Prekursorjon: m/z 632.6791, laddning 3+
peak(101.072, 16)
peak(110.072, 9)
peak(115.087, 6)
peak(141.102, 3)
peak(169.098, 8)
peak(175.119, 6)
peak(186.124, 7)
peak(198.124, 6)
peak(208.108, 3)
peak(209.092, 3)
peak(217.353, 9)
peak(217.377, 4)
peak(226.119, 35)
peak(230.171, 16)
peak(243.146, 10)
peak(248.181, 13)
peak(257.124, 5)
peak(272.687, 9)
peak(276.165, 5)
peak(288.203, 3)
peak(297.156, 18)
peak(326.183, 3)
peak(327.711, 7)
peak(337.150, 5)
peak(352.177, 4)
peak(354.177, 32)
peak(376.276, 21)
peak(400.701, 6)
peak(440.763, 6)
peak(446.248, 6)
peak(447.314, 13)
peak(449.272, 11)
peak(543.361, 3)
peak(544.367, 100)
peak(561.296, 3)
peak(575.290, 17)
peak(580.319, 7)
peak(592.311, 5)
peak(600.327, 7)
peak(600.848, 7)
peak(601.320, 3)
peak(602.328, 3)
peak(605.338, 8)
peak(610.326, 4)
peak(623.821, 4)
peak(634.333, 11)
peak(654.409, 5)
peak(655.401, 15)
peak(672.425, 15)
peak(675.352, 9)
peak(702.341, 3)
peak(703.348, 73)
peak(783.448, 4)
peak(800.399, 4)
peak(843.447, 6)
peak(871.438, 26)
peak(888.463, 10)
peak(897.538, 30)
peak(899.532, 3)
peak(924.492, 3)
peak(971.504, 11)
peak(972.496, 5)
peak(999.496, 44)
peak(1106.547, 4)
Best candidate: [+229.1629]-SEEQPAQPQQPAK[+229.1629] (prob. 0.99)
Modifications: a TMT 6/10/11-plex tag on the N-terminus and a TMT 6/10/11-plex tag on K13 | Chemical formula: C76[13C]8H136N20[15N]2O27 | Theoretical neutral mass: 1895.0154 Da | Protein's organism: Rattus norvegicus | Observed mass: 1895.015 Da | Residues the ladder does not order: S1-E2, P8-Q9
What each peak is: [(101.072, "immonium Q"), (141.102, "internal-PA-28"), (169.098, "internal-PA"), (198.124, "internal-QP-28"), (226.119, "internal-QP"), (230.171, "tag ion"), (257.124, "internal-QQ"), (272.687, "y3^2+"), (297.156, "internal-QPA"), (354.177, "internal-QPQ"), (376.276, "y1"), (440.763, "y6-17^2+"), (446.248, "b2"), (447.314, "y2"), (449.272, "y6^2+"), (544.367, "y3"), (575.290, "b3"), (655.401, "y4-17"), (672.425, "y4"), (675.352, "a4"), (703.348, "b4"), (800.399, "b5"), (843.447, "a6"), (871.438, "b6"), (897.538, "y6"), (971.504, "a7"), (999.496, "b7")]

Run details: Source species: Rattus norvegicus. Recorded for this sample: material: adenohypophysis; multiplexed conditions: negative control and GnRH (gonadorelin) treated. Digest: trypsin. Instrument and fragmentation method: Q Exactive HF, HCD.